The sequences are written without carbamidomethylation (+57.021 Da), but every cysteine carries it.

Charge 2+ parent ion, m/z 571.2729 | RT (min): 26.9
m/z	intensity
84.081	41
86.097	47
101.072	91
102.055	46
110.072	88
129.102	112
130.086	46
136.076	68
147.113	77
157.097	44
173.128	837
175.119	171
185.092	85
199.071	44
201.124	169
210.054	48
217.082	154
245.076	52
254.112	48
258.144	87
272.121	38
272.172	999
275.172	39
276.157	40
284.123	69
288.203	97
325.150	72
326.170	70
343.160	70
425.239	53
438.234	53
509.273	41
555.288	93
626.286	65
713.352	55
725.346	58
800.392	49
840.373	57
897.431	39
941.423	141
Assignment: TVTDTDAYQK 0.99
Chemical formula: C48H76N12O20
Monoisotopic mass: 1140.5299 Da
Mass error: +1.2 ppm
Taxon: Caenorhabditis elegans
Identified fragments:
* 147.113 = y1
* 275.172 = y2
* 438.234 = y3
* 509.273 = y4
* 725.346 = y6
* 840.373 = y7
* 941.423 = y8
* 201.124 = b2
* 129.102 = y1-H2O
* 130.086 = y1-NH3
* 258.144 = y2-NH3
* 173.128 = a2
* 84.081 = immonium K-NH3
* 101.072 = immonium Q
* 136.076 = immonium Y

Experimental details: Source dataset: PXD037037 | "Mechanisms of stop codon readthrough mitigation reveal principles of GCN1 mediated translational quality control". The study covers Caenorhabditis elegans and Homo sapiens. The peptides come from proteins digested with trypsin. Measured on Q Exactive HF (HCD).